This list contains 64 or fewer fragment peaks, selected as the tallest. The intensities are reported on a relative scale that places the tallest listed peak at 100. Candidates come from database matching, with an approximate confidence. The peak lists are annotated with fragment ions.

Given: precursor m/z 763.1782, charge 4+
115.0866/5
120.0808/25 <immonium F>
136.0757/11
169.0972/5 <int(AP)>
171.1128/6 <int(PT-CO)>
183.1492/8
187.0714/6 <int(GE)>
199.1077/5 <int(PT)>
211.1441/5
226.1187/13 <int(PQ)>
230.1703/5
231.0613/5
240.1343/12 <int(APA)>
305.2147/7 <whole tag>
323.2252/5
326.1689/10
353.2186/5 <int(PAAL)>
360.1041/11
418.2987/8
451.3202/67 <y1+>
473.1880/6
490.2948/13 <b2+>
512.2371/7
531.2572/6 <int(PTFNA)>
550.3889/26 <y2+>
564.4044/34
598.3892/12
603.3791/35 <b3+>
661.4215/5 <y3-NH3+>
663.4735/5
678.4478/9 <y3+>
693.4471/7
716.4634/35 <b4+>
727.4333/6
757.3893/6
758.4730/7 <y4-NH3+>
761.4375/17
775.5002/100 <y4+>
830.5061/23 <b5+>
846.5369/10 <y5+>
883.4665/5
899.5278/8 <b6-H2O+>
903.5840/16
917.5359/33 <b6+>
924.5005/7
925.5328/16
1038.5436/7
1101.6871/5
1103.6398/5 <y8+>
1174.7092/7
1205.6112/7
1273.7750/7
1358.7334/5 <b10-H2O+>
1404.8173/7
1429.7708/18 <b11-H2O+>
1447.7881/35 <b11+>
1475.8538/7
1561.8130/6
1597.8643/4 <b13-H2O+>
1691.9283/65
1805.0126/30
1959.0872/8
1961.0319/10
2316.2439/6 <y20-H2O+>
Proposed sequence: [TMTpro]-GQLINSPTFNAPAALFGEAAPQVK[TMTpro], probability 0.99
PTMs: a TMTpro tag on the N-terminus and a TMTpro tag on K24
Chemical formula: C127[13C]14H223N31[15N]4O39
Precursor error: -1.9 ppm
Matched intensity: 58%
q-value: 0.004
Taxon: Rattus norvegicus
Residues the ladder does not order: G1-Q2, P7-A11, P12-F16, G17-A19

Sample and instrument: The sample is from Rattus norvegicus. The sample: material: hippocampus; time: aged (70 weeks old at start); tmt mix: ethanol gavage and water gavage rats; fraction: 13. Peptides were produced with trypsin as the protease. Recorded on Q Exactive HF.